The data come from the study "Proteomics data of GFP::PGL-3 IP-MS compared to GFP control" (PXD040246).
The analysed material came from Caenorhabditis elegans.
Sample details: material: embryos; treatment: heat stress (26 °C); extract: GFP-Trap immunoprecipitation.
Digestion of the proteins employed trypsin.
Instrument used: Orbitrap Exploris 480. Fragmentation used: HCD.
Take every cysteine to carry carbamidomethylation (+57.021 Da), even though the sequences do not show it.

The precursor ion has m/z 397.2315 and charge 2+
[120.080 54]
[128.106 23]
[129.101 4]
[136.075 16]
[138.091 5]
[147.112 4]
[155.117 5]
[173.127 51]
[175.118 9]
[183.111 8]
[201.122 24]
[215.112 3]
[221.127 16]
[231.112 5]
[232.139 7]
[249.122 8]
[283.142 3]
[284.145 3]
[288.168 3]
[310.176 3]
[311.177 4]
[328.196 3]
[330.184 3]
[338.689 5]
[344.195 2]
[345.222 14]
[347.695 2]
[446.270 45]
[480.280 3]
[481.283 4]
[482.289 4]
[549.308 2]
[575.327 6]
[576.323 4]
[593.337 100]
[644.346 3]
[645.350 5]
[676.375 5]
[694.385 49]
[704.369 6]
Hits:
1) VTFTIGR (almost certain, 99%)
PTMs: none
Monoisotopic mass: 792.4494 Da
Precursor mass error: -1.2 ppm
Intensity explained: 80%
Bonds covered: 6 of 6
Taxon: Caenorhabditis elegans
Ions assigned:
y5 593.337
imm(F) 120.080
a2 173.127
y6 694.385
y4 446.270
b2 201.122
internal-TF-CO 221.127
y3 345.222
y1 175.118
b2-H2O 183.111
internal-TF 249.122
y2 232.139
y5-H2O 575.327
y6-H2O 676.375
internal-TF-H2O 231.112
y6-H2O^2 338.689
y5-H2O^2 288.168
y3-NH3 328.196
y2-NH3 215.112
y6^2 347.695